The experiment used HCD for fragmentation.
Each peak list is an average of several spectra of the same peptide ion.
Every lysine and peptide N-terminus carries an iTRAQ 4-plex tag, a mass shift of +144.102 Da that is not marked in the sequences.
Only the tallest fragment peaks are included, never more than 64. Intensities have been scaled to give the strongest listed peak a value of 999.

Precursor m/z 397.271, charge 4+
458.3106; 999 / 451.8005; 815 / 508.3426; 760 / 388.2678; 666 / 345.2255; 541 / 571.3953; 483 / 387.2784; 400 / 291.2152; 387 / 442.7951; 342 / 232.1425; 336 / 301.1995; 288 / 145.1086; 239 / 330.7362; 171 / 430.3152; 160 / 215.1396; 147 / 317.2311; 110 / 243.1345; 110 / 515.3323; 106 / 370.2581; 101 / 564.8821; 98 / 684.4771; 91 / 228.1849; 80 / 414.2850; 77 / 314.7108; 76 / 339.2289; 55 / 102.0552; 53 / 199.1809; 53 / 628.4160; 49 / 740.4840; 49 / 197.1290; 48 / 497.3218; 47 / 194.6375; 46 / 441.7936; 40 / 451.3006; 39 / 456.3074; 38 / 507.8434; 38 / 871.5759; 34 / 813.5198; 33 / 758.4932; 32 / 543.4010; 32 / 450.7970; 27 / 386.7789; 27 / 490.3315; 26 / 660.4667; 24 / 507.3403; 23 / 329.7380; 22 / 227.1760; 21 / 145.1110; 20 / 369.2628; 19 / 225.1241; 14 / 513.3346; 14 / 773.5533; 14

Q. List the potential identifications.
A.
1. SILIIEIKPK (0.99)

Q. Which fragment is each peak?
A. b(3) 458.3106; y(5) 2+ 451.8005; y(6) 2+ 508.3426; y(2) 388.2678; b(2) 345.2255; b(4) 571.3953; y(4) 2+ 387.2784; y(1) 291.2152; y(5)-H2O 2+ 442.7951; b(1) 232.1425; cleaved tag 145.1086; y(3) 2+ 330.7362; a(3) 430.3152; IE-CO internal 215.1396; a(2) 317.2311; IE internal 243.1345; EIK internal 515.3323; y(2)-H2O 370.2581; y(7) 2+ 564.8821; b(5) 684.4771; y(6) 3+ 339.2289; imm(E) 102.0552; IL-CO internal 199.1809; IEIK internal 628.4160; EIK-H2O internal 497.3218; y(2) 2+ 194.6375; b(6) 813.5198; a(4) 543.4010; y(3) 660.4667; IL internal 227.1760; IE-H2O internal 225.1241; y(4) 773.5533

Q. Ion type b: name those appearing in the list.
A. b1, b2, b3, b4, b5 and b6.

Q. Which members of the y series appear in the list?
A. y1, y2, y3, y4, y5, y6 and y7.

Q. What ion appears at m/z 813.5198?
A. m/z 813.5198 is assigned as b(6), that is, the first 6 residues (SILIIE), charge 1+.